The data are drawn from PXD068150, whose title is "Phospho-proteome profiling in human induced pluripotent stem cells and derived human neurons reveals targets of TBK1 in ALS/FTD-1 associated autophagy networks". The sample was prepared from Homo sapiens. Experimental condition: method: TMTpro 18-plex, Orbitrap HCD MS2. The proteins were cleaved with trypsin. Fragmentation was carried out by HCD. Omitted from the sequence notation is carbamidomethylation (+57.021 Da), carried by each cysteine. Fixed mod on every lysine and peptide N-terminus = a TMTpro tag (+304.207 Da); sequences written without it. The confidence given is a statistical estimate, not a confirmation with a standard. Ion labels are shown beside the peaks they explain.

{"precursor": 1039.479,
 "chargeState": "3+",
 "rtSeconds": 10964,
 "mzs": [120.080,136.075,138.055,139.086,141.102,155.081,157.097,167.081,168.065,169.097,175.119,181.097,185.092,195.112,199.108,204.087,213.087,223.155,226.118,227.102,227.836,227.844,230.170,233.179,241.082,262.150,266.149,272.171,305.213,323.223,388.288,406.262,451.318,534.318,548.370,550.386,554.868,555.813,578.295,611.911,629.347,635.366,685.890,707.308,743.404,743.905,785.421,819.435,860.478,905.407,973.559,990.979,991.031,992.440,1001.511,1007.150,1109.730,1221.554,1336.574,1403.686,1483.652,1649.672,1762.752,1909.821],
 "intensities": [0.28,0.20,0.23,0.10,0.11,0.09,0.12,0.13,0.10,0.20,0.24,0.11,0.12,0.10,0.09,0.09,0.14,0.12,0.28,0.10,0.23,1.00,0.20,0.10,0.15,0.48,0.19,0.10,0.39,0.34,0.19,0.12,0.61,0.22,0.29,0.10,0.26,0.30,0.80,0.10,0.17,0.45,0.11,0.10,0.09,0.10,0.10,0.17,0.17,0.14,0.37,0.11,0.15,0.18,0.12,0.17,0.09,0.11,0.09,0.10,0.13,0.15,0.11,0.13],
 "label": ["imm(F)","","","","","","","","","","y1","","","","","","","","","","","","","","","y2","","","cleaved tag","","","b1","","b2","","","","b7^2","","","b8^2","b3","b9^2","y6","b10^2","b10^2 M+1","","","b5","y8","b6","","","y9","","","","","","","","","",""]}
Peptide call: TQTPQLHFLDT[+79.9663]DDEVSPTSWGDSR
Estimated probability: 80%
Alternative assignments: TQTPQLHFLDTDDEVS[+79.9663]PTSWGDSR 15%
Taxon: Homo sapiens